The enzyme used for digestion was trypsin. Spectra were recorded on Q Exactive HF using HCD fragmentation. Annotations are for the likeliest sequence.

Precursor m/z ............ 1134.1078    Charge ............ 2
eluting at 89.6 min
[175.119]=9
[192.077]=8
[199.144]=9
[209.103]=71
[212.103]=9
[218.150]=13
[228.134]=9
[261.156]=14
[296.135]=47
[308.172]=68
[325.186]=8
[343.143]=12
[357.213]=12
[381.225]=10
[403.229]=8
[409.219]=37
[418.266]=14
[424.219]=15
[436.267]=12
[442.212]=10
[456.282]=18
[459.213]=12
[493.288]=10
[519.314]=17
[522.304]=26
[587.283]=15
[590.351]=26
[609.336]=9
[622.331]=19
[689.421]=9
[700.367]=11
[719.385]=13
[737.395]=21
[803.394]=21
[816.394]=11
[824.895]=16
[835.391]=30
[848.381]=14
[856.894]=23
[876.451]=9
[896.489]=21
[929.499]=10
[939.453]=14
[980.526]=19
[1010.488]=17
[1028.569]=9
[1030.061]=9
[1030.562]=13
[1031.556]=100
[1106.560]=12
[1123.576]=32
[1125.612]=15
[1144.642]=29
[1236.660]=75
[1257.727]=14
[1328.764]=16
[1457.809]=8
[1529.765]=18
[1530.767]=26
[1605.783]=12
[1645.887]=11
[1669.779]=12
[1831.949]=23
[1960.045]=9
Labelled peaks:
| m/z | ion |
|---|---|
| 218.150 | y2 +AK |
| 418.266 | y4 +SL |
| 519.314 | y5 +T |
| 590.351 | y6 +A |
| 1645.887 | y16 |
| 1831.949 | y18 +GE |
| 1960.045 | y19 +K |
| 980.526 | y19++ |
| 1030.061 | y20++ +V |
| 209.103 | b2 +AH |
| 308.172 | b3 +V |
| 436.267 | b4 +K |
| 493.288 | b5 +G |
| 622.331 | b6 +E |
| 700.367 | b14-H2O++ |
| 325.186 | int LPN |
| 1030.562 | y20++ isotope |
ID: AHVKGESAEALLPNM[+15.9949]IATSLAK (prob. 0.90)
Modified residues: oxidation on M15 | Monoisotopic mass: 2266.1991 Da | Precursor mass error: +0.9 ppm | Neutral mass: 2266.201 Da | Order not fixed by the main ion series: A1-H2, S7-I16, S19-L20, A21-K22